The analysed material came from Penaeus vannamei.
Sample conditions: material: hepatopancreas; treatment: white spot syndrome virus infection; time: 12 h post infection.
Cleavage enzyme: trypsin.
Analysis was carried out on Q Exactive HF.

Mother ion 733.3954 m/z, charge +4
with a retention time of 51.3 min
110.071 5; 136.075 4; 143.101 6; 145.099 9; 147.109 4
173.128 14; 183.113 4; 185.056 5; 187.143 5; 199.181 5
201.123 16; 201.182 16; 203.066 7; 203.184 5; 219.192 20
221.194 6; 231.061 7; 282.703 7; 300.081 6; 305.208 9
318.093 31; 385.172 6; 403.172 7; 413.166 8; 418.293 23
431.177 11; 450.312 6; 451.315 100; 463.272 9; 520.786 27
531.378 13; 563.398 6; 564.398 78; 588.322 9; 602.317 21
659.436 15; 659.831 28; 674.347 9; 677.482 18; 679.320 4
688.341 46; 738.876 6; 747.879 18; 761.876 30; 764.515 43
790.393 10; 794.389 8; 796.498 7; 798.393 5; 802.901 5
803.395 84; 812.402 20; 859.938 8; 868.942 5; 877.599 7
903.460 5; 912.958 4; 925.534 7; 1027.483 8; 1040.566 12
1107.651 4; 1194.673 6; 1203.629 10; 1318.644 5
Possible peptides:
1. (itraq8)-IIQHEDYN(deam)GFTISN(deam)DISLLK(itraq8) (confidence 50%)
2. (itraq8)-IIQHEDYN(deam)GFTLSN(deam)DISLLK(itraq8) (confidence 50%)
Neutral mass: 2929.552 Da
Explained peaks (top candidate):
ion	m/z
y1+	451.315
b11-H2O++	803.395
y2+	564.398
b9++	688.341
y4+	764.515
internal-SN(deam)D	318.093
b10++	761.876
b8++	659.831
b6++	520.786
b1+	418.293
b7++	602.317
b11++	812.402
y3+	677.482
internal-IS	201.123
b3+	659.436
internal-IS-CO	173.128
b2+	531.378
b6+	1040.566
internal-ISN(deam)D	431.177
b7+	1203.629
b5++	463.272
b15++	1027.483
b12-H2O++	859.938
y5+	877.599
internal-N(deam)D	231.061
y2++	282.703
internal-SN(deam)	203.066
b4+	796.498
b5+	925.534
internal-SN(deam)D-H2O	300.081
y8+	1194.673
b13-H2O++	903.460
b12++	868.942
b8+	1318.644
immonium H	110.071
internal-SN(deam)-H2O	185.056
y7+	1107.651
immonium Y	136.075
internal-IS-H2O	183.113